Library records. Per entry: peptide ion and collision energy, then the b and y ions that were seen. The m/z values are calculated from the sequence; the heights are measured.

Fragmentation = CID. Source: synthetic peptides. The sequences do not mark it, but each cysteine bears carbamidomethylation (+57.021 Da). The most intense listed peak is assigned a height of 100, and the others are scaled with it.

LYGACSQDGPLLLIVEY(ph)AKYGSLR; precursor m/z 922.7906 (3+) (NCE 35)
277.155	3	b2
288.203	1	y2
334.176	10	b3
375.235	3	y3
405.213	7	b4
432.257	11	y4
519.244	4	y8++
565.244	6	b5
583.766	4	y9++
595.320	25	y5
633.300	16	y10++
652.276	2	b6
689.842	12	y11++
723.415	12	y6
746.384	16	y12++
780.334	8	b7
794.452	24	y7
802.926	13	y13++
859.468	6	y14++
895.361	24	b8
907.994	12	y15++
936.505	100	y16++
952.383	3	b9
994.019	100	y17++
1037.482	14	y8
1049.436	32	b10
1058.048	14	y18++
1086.526	2	b19++
1101.564	66	y19++
1162.520	6	b11
1166.524	13	y9
1168.058	2	b20++
1181.579	35	y20++
1196.568	5	b21++
1217.098	8	y21++
1245.609	38	y22++
1265.593	24	y10
1275.604	5	b12
1296.626	1	b23++
1327.140	4	y23++
1378.677	13	y11
1388.688	6	b13
1491.761	7	y12
1501.772	5	b14
1600.840	2	b15
1604.845	2	y13
1872.003	3	y16

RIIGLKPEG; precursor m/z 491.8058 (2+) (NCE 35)
205.082	2	y2
215.618	2	y4++
270.192	1	b2
302.135	66	y3
383.277	3	b3
389.769	14	b7++
430.230	7	y4
440.298	3	b4
454.290	19	b8++
553.382	17	b5
600.335	1	y6
681.477	100	b6
826.503	1	y8

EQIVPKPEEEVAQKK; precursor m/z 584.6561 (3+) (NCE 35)
258.108	2	b2
287.190	1	y5++
351.711	2	y6++
371.193	2	b3
416.232	3	y7++
461.256	2	b8++
470.261	1	b4
474.303	4	y4
529.280	5	y9++
567.314	4	b5
573.372	18	y5
593.327	3	y10++
641.854	100	y11++
691.388	32	y12++
702.414	1	y6
739.380	2	b13++
747.930	32	y13++
792.461	5	b7
803.428	2	b14++
1057.552	4	y9

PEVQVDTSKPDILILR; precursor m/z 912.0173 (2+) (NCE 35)
288.203	2	y2
326.171	9	b3
401.287	4	y3
454.230	14	b4
514.371	8	y4
553.298	13	b5
578.358	2	y10++
627.455	46	y5
635.872	3	y11++
668.325	20	b6
685.406	3	y12++
742.482	3	y6
749.435	20	y13++
769.373	6	b7
798.970	69	y14++
839.535	100	y7
856.405	9	b8
863.491	4	y15++
967.630	26	y8
984.500	18	b9
1054.662	29	y9
1155.710	45	y10
1196.579	20	b11
1270.737	64	y11
1309.663	4	b12
1369.805	24	y12
1422.747	3	b13
1497.864	5	y13
1535.832	3	b14
1596.932	1	y14
1648.916	4	b15